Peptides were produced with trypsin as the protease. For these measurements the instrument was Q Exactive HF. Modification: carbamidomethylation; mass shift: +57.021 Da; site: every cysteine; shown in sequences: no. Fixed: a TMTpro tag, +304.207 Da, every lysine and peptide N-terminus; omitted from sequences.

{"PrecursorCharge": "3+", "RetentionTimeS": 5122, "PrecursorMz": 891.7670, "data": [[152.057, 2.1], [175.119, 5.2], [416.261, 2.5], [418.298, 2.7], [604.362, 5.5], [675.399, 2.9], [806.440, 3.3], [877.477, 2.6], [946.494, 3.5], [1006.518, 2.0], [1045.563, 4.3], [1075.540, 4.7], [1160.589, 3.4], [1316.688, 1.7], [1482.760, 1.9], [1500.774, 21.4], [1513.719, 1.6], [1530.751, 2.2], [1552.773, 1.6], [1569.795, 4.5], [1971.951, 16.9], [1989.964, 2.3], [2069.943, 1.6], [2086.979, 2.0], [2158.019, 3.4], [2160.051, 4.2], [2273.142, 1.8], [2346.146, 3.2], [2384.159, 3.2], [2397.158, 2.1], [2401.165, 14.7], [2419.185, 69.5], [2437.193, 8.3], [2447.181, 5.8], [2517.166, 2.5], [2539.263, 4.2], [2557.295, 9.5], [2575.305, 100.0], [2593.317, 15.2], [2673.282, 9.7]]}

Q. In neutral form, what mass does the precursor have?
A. The m/z less the proton mass (1.00728), all multiplied by 3, is 2672.279 Da.

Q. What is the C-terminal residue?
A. Arginine [R].

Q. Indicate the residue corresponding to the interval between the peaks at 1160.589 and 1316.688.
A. Spacing 156.099 -> arginine (R), residue mass 156.101.

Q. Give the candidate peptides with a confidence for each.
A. LADAMAES[+79.9663]PSRDVVGSGTELQR
Estimated confidence: 98%

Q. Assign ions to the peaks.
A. [(175.119, "y1"), (416.261, "y3"), (946.494, "y9"), (1045.563, "y10"), (1160.589, "y11"), (1316.688, "y12"), (1500.774, "y14"), (2069.943, "y19"), (418.298, "b1"), (604.362, "b3"), (675.399, "b4"), (806.440, "b5"), (877.477, "b6"), (1006.518, "b7"), (1482.760, "y14-H2O"), (1569.795, "y15-H3PO4"), (1971.951, "y19-H3PO4"), (2086.979, "y20-H3PO4"), (2158.019, "y21-H3PO4"), (1075.540, "b8-H3PO4"), (1530.751, "b12-H3PO4"), (2160.051, "b19-H3PO4"), (2273.142, "b20-H3PO4"), (2673.282, "parent")]

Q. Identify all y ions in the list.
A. y1, y3, y9, y10, y11, y12, y14 and y19.

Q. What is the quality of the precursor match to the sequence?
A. Expected m/z 891.7673; deviation -0.4 ppm.